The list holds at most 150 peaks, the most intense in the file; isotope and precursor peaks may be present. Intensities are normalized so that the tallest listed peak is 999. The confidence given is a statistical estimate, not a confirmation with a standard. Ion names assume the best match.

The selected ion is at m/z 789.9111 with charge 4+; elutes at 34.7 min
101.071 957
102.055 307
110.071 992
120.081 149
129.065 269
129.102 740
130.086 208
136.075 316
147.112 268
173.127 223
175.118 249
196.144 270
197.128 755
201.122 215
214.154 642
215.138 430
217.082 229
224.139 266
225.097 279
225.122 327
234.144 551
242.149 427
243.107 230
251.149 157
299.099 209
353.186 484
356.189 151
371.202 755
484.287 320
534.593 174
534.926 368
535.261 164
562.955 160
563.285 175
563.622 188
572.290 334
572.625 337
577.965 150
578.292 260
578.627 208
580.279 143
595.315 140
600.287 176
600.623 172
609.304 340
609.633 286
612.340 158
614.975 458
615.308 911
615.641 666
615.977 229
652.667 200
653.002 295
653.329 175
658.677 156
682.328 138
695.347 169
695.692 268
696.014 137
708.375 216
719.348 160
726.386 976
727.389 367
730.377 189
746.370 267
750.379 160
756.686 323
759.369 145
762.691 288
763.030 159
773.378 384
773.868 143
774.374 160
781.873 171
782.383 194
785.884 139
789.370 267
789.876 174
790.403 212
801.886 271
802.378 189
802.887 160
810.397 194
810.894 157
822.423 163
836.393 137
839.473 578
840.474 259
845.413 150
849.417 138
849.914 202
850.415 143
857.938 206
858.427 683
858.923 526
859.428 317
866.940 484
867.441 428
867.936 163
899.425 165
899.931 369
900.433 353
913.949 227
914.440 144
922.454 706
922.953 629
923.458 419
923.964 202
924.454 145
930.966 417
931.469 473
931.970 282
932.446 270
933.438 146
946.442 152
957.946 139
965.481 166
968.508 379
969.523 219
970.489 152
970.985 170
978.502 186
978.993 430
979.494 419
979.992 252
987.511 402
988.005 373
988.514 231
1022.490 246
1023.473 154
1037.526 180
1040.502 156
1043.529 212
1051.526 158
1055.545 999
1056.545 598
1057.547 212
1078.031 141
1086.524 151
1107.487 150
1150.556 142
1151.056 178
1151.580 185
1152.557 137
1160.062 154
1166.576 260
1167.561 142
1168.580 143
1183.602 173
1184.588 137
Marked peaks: 147.11 y1 +K, 234.14 y2 +S, 371.20 y3 +H, 484.29 y4 +L, 612.34 y5 +Q, 726.39 y6 +N, 839.47 y7 +I, 968.51 y8 +E, 1055.55 y9 +S, 1183.60 y10 +Q, 577.97 y15³⁺, 242.15 b2 +QL, 1040.50 b8, 1168.58 b9 +K, 781.87 b12²⁺ +EQH, 810.40 b13²⁺ +G, 866.94 b14²⁺ +L, 578.29 b14³⁺, 930.97 b15²⁺ +Q, 987.51 b16²⁺ +L, 658.68 b16³⁺, 1051.53 b17²⁺ +Q, 730.38 b18³⁺ +S, 773.38 b19³⁺ +E, 129.10 y1-H2O, 130.09 y1-NH3, 595.32 y5-NH3, 708.38 y6-H2O, 1037.53 y9-H2O, 1166.58 y10-NH3, 224.14 b2-H2O, 225.12 b2-NH3, 353.19 b3-NH3, 609.30 b5-NH3, 1022.49 b8-H2O, 1023.47 b8-NH3, 1151.58 b9-NH3, 801.89 b13-NH3²⁺, 857.94 b14-H2O²⁺, 858.43 b14-NH3²⁺, 922.45 b15-NH3²⁺, 978.50 b16-H2O²⁺, 978.99 b16-NH3²⁺, 1086.52 b18-NH3²⁺, 1150.56 b19-H2O²⁺, 101.07 a1, 214.15 a2, 217.08 int SE, 225.10 int HS, 243.11 int NQ, 251.15 int LH, 356.19 int INQ, 102.06 imm. E, 110.07 imm. H, 578.63 b14³⁺ M+1, 727.39 y6 M+1, 810.89 b13²⁺ M+1, 840.47 y7 M+1, 858.92 b14-NH3²⁺ M+1, 859.43 b14-NH3²⁺ M+2, 867.44 b14²⁺ M+1, 867.94 b14²⁺ M+2, 922.95 b15-NH3²⁺ M+1, 923.46 b15-NH3²⁺ M+2, 923.96 b15-NH3²⁺ M+3, 931.47 b15²⁺ M+1, 931.97 b15²⁺ M+2, 979.49 b16-NH3²⁺ M+1, 979.99 b16-NH3²⁺ M+2, 988.01 b16²⁺ M+1, 988.51 b16²⁺ M+2, 1056.55 y9 M+1, 1057.55 y9 M+2, 1151.06 b19-H2O²⁺ M+1
ID: QLQQQREEKEQHGLQLQSEINQLHSK
Confidence: 0.99
Modifications: none
Elemental formula: C132H218N44O46
Monoisotopic mass: 3155.6072 Da
Bond coverage: 18 of 25
Organism: Homo sapiens
Neutral mass: 3155.615 Da
Stretches of unproven order: Q1-L2, Q3-E8, E10-Q11

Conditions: Species: Homo sapiens. Sample details: strain: ZR-75-1; material: cultured breast cancer cells; health: breast carcinoma cell line; method: label-free LC-MS/MS, Q Exactive. Enzymatic digestion was performed using trypsin. Note that fragmentation was by HCD.